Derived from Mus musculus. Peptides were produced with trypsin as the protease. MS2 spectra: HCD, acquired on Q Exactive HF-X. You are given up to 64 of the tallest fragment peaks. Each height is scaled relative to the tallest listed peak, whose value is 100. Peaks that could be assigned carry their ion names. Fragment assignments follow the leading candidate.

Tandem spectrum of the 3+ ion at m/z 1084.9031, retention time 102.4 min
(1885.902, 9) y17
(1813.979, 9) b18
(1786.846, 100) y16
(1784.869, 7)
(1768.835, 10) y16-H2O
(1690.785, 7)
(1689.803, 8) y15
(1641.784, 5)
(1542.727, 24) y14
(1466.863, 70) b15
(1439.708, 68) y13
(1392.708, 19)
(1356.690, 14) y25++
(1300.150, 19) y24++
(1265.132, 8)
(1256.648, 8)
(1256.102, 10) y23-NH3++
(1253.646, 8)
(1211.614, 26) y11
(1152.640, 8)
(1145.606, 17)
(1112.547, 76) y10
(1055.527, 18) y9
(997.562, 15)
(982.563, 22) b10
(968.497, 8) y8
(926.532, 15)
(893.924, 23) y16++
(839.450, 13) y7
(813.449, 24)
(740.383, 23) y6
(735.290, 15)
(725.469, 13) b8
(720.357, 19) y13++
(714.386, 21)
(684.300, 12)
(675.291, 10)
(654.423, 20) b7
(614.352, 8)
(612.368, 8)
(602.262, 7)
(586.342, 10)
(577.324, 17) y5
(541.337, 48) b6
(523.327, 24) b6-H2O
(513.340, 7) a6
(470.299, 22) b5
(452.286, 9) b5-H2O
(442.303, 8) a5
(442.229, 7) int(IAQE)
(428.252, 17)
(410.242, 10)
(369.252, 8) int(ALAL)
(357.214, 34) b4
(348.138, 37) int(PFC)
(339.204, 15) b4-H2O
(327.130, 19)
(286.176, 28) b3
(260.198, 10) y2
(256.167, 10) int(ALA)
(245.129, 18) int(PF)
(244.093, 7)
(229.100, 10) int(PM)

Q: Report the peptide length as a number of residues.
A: Its length is 31 residues.

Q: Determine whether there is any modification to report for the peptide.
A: No, none.

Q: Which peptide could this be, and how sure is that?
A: {"TALALAIAQELGSKVPFCPMVGSEVYSTEIK": 0.99}

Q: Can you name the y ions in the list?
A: y2, y5, y6, y7, y8, y9, y10, y11, y13, y14, y15, y16, y17, y24 and y25.

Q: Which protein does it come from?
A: RuvB-like 1 (Ruvbl1, P60122), residues 77 to 107.

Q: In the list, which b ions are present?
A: b3, b4, b5, b6, b7, b8, b10, b15 and b18.

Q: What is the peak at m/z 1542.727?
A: The m/z 1542.727 peak is y14, meaning the last 14 residues (CPMVGSEVYSTEIK), charge 1+.